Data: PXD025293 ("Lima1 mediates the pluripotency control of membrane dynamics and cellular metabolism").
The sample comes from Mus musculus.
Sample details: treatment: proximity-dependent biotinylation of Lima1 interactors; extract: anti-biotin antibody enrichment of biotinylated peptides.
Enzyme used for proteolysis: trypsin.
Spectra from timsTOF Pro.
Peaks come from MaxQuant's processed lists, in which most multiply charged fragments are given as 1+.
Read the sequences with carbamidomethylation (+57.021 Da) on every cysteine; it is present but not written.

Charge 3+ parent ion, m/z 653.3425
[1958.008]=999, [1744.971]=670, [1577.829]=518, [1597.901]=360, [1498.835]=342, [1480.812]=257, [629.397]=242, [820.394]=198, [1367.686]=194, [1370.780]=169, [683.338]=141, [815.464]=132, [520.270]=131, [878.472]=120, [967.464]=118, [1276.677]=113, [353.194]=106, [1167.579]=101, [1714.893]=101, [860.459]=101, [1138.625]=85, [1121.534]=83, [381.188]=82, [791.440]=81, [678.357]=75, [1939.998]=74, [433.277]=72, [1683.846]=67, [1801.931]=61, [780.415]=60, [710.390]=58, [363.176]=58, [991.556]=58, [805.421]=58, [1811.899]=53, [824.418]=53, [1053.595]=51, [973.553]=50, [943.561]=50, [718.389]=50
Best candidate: GVSHPLSISIFHYGTSQK
Confidence: almost certain
Modified residues: none
From protein: S-adenosylmethionine synthase isoform type-2 (Mat2a, Q3THS6)
Species: Mus musculus
Assigned peaks: 353.194 -> a4; 363.176 -> b4-H2O; 381.188 -> b4; 520.270 -> y5; 678.357 -> b7; 683.338 -> y6; 780.415 -> y14-H2O²⁺; 791.440 -> b8; 820.394 -> y7; 860.459 -> b9-H2O; 878.472 -> b9; 967.464 -> y8; 973.553 -> b10-H2O; 991.556 -> b10; 1138.625 -> b11; 1167.579 -> y10; 1367.686 -> y12; 1577.829 -> y14; 1683.846 -> b16; 1714.893 -> y15; 1801.931 -> y16; 1811.899 -> b17; 1958.008 -> p